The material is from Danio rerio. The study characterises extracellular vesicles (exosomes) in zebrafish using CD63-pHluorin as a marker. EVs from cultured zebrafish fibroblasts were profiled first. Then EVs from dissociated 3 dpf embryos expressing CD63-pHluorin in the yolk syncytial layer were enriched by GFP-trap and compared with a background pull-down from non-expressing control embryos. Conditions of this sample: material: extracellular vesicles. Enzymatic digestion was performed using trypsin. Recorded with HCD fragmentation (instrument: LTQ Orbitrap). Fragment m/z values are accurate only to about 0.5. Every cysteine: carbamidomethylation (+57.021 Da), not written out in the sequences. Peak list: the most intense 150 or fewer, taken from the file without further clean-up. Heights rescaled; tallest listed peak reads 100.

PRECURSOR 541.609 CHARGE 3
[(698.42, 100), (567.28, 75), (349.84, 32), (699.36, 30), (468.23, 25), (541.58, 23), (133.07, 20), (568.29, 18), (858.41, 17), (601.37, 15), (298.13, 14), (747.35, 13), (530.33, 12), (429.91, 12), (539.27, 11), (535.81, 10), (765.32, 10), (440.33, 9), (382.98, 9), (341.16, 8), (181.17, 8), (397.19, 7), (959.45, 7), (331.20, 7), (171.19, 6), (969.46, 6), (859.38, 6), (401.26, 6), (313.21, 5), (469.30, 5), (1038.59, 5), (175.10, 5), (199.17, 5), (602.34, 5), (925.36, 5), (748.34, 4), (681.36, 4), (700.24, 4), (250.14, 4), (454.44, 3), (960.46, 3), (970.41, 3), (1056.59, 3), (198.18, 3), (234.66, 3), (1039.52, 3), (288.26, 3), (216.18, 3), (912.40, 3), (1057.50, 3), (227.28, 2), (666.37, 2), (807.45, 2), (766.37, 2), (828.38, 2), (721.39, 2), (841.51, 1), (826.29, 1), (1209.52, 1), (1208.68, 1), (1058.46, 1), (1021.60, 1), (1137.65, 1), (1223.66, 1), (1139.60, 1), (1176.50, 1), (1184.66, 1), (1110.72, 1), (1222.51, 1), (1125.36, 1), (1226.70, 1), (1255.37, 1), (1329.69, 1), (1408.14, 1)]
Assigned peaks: 175.10 (y1+) | 288.26 (y2+) | 401.26 (y3+) | 530.33 (y4+) | 601.37 (y5+) | 698.42 (y6+) | 349.84 (y6++) | 858.41 (y7+) | 429.91 (y7++) | 959.45 (y8+) | 1056.59 (y9+) | 1226.70 (y11+) | 298.13 (b2+) | 397.19 (b3+) | 199.17 (b3++) | 468.23 (b4+) | 234.66 (b4++) | 567.28 (b5+) | 765.32 (b7+) | 382.98 (b7++) | 925.36 (b8+) | 1222.51 (b11+) | 681.36 (y6-NH3+) | 1038.59 (y9-H2O+) | 747.35 (b7-H2O+) | 539.27 (a5+) | 535.81 (prec-H2O+++) | 469.30 (b4+ 13C) | 568.29 (b5+ 13C) | 602.34 (y5+ 13C) | 699.36 (y6+ 13C) | 748.34 (b7-H2O+ 13C) | 766.37 (b7+ 13C) | 859.38 (y7+ 13C) | 960.46 (y8+ 13C) | 1057.50 (y9+ 13C)
Possible peptides:
1. HCVAVPTCPAELLR, 99%
Explained intensity: 78%
Bond coverage: 12 of 13
Observed mass: 1621.805 Da